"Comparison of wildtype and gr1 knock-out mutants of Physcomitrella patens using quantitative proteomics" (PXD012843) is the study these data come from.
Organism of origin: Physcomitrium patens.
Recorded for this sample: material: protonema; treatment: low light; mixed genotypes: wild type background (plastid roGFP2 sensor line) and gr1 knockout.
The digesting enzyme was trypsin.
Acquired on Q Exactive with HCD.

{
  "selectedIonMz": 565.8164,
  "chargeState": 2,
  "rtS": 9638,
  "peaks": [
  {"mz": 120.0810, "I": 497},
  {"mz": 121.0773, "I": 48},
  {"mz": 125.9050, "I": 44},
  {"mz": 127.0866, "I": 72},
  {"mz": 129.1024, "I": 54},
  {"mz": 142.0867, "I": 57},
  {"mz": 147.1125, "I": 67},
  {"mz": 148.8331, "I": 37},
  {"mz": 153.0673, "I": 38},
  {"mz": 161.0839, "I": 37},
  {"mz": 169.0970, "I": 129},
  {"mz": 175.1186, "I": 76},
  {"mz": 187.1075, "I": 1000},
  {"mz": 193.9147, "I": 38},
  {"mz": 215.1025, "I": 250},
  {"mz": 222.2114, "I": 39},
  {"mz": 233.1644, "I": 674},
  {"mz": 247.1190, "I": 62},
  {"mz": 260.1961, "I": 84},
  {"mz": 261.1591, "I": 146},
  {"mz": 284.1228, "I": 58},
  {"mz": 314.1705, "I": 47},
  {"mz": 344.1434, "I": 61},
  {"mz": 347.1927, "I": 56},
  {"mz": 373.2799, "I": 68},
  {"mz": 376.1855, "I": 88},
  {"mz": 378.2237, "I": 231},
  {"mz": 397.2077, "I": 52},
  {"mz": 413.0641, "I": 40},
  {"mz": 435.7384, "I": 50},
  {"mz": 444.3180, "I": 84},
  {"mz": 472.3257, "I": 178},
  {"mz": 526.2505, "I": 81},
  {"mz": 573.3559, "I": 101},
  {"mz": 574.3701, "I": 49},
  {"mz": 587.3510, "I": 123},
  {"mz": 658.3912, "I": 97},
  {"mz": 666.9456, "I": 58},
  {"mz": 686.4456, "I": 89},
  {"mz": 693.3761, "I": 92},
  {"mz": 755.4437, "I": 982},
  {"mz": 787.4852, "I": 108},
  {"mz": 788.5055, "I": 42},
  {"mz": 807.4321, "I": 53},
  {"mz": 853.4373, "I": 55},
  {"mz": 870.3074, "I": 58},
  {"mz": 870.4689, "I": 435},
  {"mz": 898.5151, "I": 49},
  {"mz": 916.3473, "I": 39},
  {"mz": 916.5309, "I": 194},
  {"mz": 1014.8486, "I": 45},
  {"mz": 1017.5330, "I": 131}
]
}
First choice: DVETIEALLK
Est. probability: 90%
Monoisotopic mass: 1129.6231 Da; Precursor error: -4.2 ppm; Cleavages seen: 8 of 9; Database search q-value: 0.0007; Measured neutral mass: 1129.618 Da; Residues whose order the peaks leave open: D1-V2
Matched peaks: 129.1024 (y1-H2O); 147.1125 (y1); 187.1075 (a2); 215.1025 (b2); 260.1961 (y2); 314.1705 (internal IEA); 344.1434 (b3); 373.2799 (y3); 444.3180 (y4); 573.3559 (y5); 686.4456 (y6); 787.4852 (y7); 853.4373 (b8-H2O); 898.5151 (y8-H2O); 916.5309 (y8)